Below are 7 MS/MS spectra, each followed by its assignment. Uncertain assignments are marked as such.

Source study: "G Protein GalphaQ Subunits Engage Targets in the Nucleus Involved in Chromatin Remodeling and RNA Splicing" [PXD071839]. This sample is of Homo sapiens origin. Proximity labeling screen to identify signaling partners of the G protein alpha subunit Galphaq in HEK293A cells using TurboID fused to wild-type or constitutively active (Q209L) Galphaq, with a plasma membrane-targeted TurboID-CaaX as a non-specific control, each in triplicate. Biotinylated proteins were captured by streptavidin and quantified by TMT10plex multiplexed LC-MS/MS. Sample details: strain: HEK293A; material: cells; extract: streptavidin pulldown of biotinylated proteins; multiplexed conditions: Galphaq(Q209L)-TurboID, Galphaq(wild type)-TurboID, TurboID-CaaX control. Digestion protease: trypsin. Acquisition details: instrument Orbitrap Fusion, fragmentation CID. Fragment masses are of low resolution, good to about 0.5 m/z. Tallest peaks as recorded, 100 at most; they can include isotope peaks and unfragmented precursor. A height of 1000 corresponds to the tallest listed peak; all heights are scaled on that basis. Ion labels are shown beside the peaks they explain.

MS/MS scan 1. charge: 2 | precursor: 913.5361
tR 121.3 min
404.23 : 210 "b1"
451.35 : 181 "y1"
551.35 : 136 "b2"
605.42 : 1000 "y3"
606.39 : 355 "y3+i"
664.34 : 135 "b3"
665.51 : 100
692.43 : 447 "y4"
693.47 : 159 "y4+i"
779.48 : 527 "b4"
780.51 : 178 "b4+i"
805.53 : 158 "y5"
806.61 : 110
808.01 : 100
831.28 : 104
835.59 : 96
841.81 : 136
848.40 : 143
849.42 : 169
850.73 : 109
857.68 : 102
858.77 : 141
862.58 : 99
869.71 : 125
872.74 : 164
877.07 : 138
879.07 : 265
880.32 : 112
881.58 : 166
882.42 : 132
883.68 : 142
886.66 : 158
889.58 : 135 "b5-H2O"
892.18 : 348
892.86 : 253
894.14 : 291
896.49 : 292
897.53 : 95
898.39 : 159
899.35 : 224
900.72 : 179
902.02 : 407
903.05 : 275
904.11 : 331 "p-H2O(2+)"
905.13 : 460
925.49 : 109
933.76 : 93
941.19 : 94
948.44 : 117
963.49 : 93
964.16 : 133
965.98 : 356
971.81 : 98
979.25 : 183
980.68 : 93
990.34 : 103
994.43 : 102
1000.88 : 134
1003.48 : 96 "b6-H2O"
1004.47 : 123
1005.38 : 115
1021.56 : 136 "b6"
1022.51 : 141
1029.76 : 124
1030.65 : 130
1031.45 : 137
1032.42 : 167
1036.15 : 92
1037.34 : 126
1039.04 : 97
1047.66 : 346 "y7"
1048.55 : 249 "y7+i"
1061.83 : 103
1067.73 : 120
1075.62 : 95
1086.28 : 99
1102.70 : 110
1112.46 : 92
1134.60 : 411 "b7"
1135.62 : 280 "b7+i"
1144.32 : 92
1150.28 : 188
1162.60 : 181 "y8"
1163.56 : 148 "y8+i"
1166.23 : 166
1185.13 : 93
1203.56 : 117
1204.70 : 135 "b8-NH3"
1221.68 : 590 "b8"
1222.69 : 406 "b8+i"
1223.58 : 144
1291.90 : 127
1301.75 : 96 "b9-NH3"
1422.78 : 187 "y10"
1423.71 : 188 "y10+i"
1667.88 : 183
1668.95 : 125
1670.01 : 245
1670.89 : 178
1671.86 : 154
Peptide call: [+304.2071]-VFIDQNLSPGK[+304.2071]
Confidence: very strong, 99%
Error: -1.0 ppm
Cleavages seen: 8 of 10
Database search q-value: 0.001
Taxon: Homo sapiens
Observed mass: 1825.058 Da

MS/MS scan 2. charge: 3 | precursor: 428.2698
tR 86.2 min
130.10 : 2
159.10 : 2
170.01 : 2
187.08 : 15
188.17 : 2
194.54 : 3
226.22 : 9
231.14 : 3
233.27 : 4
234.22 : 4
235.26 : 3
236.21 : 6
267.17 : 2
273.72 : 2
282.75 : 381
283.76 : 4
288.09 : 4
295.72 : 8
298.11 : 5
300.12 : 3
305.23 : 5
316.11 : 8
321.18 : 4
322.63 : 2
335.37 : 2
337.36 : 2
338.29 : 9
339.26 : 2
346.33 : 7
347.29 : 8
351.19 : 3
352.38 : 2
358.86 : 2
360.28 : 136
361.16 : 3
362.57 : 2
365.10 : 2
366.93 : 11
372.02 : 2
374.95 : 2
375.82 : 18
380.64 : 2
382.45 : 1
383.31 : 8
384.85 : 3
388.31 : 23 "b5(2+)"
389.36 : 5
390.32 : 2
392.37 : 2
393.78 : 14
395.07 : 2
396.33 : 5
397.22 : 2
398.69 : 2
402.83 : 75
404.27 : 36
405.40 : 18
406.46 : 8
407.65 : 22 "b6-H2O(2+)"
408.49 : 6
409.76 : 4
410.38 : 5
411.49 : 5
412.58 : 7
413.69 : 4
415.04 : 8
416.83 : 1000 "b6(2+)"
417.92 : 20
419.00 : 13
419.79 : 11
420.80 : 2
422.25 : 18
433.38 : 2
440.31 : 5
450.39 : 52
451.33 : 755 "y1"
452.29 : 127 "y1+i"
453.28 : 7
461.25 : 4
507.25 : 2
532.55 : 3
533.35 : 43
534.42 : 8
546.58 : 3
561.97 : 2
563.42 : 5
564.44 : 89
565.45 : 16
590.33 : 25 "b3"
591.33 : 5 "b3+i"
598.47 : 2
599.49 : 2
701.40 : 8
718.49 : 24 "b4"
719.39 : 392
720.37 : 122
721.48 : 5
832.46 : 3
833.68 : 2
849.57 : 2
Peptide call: [+304.2071]-AITQGGK[+304.2071]
Confidence: strong, 85%
Runners-up: none of these [very weak, 15%]
Error: -2.0 ppm
Cleavages seen: 4 of 6
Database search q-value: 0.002
Taxon: Homo sapiens
Observed mass: 1281.788 Da

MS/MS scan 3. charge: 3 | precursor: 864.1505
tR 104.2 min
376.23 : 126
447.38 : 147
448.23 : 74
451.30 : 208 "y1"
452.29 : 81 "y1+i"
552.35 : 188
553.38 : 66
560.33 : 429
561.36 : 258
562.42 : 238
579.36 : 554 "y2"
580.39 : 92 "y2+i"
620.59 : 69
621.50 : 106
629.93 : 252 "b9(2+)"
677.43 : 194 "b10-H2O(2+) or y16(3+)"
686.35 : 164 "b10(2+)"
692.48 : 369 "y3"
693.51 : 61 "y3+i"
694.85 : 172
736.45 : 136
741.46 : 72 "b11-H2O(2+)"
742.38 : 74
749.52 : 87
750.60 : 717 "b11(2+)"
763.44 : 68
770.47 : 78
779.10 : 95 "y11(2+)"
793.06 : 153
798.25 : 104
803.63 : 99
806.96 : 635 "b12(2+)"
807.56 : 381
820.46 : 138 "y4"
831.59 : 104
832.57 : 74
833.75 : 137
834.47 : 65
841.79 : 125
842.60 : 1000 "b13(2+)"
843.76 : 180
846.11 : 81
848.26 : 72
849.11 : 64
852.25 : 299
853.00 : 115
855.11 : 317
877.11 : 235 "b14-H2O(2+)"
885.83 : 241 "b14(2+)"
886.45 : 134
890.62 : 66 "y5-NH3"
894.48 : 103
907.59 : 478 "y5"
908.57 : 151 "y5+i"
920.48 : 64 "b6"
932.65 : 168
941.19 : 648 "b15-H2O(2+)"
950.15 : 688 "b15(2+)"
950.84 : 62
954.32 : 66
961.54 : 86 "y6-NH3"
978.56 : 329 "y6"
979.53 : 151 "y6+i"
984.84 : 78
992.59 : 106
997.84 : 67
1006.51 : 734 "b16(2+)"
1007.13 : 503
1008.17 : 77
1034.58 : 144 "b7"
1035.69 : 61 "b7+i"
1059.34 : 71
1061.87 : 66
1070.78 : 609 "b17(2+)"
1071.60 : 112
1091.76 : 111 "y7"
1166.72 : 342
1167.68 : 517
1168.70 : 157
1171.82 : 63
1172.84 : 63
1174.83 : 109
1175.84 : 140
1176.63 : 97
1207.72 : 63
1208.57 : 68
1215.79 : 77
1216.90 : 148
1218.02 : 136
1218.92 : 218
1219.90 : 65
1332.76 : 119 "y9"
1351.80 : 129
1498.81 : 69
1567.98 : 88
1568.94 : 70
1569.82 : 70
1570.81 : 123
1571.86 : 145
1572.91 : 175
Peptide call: [+304.2071]-EQLSSANHSLQLASQIQK[+304.2071]
Confidence: very strong, 99%
Error: -2.9 ppm
Cleavages seen: 11 of 17
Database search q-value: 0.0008
Taxon: Homo sapiens
Observed mass: 2589.430 Da

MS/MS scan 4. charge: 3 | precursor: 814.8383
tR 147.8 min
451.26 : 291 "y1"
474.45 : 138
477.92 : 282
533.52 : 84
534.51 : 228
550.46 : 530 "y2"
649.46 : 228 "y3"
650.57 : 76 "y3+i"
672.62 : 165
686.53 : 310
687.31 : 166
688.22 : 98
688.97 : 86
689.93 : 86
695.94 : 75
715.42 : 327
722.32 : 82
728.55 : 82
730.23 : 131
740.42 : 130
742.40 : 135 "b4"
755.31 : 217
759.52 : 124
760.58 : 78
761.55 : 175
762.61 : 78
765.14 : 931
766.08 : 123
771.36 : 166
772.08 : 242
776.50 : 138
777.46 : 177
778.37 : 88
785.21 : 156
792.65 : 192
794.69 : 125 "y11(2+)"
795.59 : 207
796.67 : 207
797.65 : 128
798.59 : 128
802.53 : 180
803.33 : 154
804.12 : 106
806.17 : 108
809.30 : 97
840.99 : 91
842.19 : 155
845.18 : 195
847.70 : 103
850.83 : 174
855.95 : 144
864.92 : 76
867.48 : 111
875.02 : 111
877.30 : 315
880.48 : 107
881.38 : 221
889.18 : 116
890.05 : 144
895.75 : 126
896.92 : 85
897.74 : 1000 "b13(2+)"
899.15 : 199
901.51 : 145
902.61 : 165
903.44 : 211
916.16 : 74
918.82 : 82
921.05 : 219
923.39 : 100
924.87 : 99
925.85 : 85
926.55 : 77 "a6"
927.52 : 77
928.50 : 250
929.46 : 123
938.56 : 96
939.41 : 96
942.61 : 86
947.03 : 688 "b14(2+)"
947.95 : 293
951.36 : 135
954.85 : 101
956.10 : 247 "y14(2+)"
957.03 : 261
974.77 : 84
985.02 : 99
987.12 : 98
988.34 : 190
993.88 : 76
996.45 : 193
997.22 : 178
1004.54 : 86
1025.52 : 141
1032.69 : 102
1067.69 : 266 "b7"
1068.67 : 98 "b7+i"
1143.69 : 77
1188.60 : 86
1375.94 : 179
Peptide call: [+304.2071]-NIPIIVLPLTDNWVVK[+304.2071]
Confidence: very strong, 99%
Error: +1.0 ppm
Cleavages seen: 7 of 15
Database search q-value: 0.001
Taxon: Homo sapiens
Observed mass: 2441.493 Da

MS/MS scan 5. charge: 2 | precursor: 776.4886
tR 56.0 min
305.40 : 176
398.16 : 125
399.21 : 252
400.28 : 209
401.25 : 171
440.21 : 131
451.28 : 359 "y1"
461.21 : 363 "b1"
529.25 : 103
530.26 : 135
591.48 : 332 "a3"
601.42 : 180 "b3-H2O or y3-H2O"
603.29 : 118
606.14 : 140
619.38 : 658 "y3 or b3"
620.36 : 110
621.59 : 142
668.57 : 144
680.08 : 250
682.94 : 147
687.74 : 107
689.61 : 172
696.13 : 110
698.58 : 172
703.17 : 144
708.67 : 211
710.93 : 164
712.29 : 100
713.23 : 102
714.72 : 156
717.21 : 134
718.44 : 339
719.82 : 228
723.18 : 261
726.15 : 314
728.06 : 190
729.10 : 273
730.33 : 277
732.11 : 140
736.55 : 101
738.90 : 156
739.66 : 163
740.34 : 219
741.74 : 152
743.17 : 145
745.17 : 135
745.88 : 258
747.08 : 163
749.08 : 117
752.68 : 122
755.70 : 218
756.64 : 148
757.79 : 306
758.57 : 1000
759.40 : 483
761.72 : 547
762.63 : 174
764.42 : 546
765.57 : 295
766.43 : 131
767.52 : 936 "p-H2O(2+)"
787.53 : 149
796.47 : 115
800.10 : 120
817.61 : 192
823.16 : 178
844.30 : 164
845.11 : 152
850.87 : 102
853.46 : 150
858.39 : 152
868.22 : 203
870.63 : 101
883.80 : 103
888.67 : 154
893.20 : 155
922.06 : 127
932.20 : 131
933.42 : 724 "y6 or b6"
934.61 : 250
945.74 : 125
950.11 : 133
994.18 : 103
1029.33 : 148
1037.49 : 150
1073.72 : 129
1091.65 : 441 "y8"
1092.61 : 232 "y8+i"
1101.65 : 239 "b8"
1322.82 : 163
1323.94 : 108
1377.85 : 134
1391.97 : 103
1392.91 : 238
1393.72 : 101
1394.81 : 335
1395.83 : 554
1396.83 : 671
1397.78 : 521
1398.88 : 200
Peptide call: [+304.2071]-RASSARAPK[+304.2071]
Confidence: weak, 40%
Runners-up: none of these [weak, 60%]
Observed mass: 1550.963 Da

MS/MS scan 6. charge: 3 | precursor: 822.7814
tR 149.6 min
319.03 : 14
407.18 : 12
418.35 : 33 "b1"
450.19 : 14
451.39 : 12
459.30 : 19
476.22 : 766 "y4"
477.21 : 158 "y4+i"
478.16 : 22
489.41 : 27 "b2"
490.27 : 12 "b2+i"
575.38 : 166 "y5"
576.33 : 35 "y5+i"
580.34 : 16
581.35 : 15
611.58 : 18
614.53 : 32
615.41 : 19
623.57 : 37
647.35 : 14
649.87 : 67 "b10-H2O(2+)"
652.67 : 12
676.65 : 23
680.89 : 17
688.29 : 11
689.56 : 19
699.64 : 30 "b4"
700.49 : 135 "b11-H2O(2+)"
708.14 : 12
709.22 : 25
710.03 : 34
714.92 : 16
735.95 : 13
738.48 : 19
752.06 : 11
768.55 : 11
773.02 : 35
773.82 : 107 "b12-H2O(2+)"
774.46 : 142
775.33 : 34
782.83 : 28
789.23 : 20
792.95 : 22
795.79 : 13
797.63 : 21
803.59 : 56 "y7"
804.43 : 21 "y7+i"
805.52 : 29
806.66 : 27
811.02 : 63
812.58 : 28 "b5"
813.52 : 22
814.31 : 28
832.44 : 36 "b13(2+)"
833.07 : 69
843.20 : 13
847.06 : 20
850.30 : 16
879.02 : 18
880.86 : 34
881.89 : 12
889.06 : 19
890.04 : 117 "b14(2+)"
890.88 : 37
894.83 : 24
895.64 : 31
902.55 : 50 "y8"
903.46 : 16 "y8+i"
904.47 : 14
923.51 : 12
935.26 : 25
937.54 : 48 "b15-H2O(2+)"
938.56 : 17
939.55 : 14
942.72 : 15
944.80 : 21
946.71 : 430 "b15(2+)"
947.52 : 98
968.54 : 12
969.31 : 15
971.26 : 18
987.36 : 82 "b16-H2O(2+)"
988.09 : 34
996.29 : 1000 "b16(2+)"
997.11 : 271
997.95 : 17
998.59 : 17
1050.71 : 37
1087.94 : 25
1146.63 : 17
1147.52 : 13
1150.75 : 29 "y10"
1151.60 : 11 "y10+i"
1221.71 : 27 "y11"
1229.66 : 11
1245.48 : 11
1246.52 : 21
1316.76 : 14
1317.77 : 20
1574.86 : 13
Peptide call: [+304.2071]-LAPILC[+57.0215]DGTATFVDLVPGFR
Confidence: very strong, 99%
Error: -3.6 ppm
Cleavages seen: 11 of 19
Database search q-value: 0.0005
Taxon: Homo sapiens
Observed mass: 2465.322 Da

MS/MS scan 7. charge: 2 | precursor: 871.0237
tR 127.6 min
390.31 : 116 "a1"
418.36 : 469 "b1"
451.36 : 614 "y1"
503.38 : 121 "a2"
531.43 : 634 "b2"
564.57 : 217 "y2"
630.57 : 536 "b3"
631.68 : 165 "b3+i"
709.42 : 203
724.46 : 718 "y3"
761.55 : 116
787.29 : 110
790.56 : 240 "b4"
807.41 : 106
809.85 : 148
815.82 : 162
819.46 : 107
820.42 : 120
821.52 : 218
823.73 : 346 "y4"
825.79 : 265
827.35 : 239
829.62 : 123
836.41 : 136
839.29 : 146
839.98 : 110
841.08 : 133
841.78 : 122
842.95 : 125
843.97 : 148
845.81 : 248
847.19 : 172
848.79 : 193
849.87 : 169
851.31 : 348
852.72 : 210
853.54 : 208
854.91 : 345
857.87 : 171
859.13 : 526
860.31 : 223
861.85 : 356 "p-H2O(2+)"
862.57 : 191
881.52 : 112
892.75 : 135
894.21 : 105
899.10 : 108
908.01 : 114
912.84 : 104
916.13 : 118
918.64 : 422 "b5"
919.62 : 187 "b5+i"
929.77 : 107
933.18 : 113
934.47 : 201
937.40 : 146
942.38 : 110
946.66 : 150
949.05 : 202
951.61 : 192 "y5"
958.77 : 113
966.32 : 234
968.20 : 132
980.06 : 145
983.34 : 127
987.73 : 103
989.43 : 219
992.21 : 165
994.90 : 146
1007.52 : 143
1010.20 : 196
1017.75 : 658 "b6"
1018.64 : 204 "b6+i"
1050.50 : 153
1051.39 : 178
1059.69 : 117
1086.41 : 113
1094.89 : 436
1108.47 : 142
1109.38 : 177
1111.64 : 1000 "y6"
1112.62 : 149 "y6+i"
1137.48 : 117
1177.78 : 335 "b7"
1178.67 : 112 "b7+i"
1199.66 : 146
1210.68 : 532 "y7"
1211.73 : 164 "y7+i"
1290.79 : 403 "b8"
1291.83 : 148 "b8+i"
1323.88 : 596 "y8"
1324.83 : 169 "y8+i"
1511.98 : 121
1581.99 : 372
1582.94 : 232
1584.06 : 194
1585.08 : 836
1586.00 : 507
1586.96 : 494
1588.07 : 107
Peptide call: [+304.2071]-LLVC[+57.0215]QVC[+57.0215]IK[+304.2071]
Confidence: very strong, 99%
Error: +2.4 ppm
Cleavages seen: 8 of 8
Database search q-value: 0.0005
Taxon: Homo sapiens
Observed mass: 1740.033 Da